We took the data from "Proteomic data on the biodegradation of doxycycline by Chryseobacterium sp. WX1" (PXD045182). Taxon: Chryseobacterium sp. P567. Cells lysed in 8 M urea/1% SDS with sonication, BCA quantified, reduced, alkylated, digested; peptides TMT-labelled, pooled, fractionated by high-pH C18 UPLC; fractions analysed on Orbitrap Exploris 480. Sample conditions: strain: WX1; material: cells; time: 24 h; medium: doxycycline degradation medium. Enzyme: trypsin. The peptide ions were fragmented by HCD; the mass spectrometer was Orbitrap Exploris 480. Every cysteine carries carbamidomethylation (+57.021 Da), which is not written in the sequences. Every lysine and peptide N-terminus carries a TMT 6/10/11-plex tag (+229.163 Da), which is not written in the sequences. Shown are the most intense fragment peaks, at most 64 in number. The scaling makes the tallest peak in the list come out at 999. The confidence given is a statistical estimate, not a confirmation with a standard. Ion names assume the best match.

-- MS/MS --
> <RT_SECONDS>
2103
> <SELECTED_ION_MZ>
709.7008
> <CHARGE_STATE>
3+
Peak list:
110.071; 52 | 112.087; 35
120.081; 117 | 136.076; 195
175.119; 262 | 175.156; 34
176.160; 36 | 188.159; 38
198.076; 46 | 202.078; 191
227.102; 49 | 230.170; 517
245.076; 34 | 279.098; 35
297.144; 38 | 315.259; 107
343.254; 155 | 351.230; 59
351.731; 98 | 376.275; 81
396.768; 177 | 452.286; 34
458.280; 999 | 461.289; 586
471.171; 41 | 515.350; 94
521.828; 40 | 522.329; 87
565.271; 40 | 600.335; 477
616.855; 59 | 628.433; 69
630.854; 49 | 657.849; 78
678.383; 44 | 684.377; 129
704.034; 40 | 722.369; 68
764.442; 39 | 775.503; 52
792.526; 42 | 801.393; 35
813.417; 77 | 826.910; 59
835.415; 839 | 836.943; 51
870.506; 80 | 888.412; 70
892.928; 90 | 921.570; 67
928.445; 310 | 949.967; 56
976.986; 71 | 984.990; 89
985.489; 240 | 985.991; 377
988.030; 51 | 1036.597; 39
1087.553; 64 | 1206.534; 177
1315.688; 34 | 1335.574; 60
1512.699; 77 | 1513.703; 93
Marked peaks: y(1) = 175.119 | y(4) = 792.526 | y(4)(2+) = 396.768 | y(5) = 921.570 | y(5)(2+) = 461.289 | y(6) = 1036.597 | y(7)(2+) = 600.335 | y(8)(2+) = 657.849 | y(9)(2+) = 722.369 | y(11)(2+) = 835.415 | y(12)(2+) = 892.928 | b(1) = 343.254 | b(2) = 458.280 | b(4) = 684.377 | b(5) = 813.417 | b(6) = 928.445 | b(8) = 1206.534 | b(9) = 1335.574 | y(2)-NH3 = 515.350 | y(3)-NH3 = 628.433 | y(4)-NH3 = 775.503 | y(5)-H2O(2+) = 452.286 | y(11)-NH3(2+) = 826.910 | a(1) = 315.259 | prec-NH3(3+) = 704.034 | int PE = 227.102 | int ED = 245.076 | int DY = 279.098 | int DPEE = 471.171 | imm(R-NH3) = 112.087 | imm(F) = 120.081 | imm(Y) = 136.076 | cleaved tag = 230.170
Candidate sequences:
1. LDPEEDYDEFIKR (0.90)
PTMs: only the fixed ones | Calculated monoisotopic mass: 2126.0937 Da | Bond coverage: 9 of 12 | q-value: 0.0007 | Observed mass: 2126.081 Da | Residues whose order the peaks leave open: P3-E4, F10-K12